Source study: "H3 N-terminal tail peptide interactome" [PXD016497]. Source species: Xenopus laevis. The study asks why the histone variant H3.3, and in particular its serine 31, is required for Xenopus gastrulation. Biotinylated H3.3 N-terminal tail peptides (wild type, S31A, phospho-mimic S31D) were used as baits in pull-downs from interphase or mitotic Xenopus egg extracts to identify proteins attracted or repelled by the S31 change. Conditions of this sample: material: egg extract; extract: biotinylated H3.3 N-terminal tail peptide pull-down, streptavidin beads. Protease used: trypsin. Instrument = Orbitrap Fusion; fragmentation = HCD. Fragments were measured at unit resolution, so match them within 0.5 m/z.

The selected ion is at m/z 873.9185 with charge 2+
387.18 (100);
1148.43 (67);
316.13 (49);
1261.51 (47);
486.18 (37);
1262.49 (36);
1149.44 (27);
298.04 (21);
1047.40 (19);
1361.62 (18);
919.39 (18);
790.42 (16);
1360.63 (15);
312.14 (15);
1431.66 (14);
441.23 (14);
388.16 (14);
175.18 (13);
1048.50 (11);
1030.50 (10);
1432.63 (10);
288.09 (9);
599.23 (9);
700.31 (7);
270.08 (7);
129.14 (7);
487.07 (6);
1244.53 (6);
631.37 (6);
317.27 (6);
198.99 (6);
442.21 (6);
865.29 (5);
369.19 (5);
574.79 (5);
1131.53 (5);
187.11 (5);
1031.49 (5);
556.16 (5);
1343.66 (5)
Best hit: [Acetyl]-SSVAVLTQESFDEHR - 0.99
Mods: acetylation on the N-terminus
Chemical formula: C74H115N21O28
Calculated mass: 1745.8220 Da
Intensity explained: 93%
Bonds covered: 11 of 14
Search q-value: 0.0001
Observed mass: 1745.822 Da
Identified fragments: 175.18 -> y1 | 312.14 -> y2 | 441.23 -> y3 | 556.16 -> y4 | 790.42 -> y6 | 919.39 -> y7 | 1047.40 -> y8 | 1148.43 -> y9 | 574.79 -> y9(2+) | 1261.51 -> y10 | 631.37 -> y10(2+) | 1360.63 -> y11 | 1431.66 -> y12 | 316.13 -> b3 | 387.18 -> b4 | 486.18 -> b5 | 599.23 -> b6 | 700.31 -> b7 | 1030.50 -> y8-NH3 | 1131.53 -> y9-NH3 | 1244.53 -> y10-NH3 | 1343.66 -> y11-NH3 | 198.99 -> b2-H2O | 298.04 -> b3-H2O | 369.19 -> b4-H2O | 288.09 -> a3 | 388.16 -> b4 isotope | 442.21 -> y3 isotope | 487.07 -> b5 isotope | 1031.49 -> y8-NH3 isotope | 1048.50 -> y8 isotope | 1149.44 -> y9 isotope | 1262.49 -> y10 isotope | 1432.63 -> y12 isotope